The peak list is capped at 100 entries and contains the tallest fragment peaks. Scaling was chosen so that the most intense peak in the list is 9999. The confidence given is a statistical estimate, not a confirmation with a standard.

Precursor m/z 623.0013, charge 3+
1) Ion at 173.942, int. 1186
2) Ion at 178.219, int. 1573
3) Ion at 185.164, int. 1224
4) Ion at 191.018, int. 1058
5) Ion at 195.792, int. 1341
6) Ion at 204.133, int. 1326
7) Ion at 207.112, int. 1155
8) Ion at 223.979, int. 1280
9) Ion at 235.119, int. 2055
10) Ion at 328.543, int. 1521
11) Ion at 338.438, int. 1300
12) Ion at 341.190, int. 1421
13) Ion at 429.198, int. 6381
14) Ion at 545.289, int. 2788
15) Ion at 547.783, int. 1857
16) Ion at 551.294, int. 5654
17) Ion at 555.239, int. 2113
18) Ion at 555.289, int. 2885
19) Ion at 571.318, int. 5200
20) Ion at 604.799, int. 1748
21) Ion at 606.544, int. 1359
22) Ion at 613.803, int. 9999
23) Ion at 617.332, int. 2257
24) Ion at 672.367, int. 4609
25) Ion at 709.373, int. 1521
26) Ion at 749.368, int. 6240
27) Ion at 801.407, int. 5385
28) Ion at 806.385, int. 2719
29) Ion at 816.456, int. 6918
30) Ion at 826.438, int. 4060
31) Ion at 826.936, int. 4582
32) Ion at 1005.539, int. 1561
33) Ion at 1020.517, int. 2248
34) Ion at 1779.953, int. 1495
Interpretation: SKPHLNIGTIGH[+57.0215]VDHGK - low, 40% or SKPH[+57.0215]LNIGTIGHVDHGK - very low, 20%
Precursor neutral mass: 1865.982 Da
Peak annotations (top candidate): 204.133 -> y(2)+ | 341.190 -> y(3)+ | 551.294 -> y(15)+++ | 555.289 -> y(5)+ | 617.332 -> precursor-NH3+++ | 709.373 -> y(13)++ | 749.368 -> y(6)+ | 806.385 -> y(7)+ | 826.438 -> y(15)++ | 826.936 -> y(15)++ isotope | 1020.517 -> y(9)+ | 1779.953 -> y(16)+

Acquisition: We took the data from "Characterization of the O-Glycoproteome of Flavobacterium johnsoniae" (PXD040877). Species sampled: Flavobacterium johnsoniae UW101. Sample conditions: strain: UW101; extract: SDS-PAGE gel bands, trypsin digest. Protein digestion was performed with trypsin. Instrument | Orbitrap Fusion Lumos.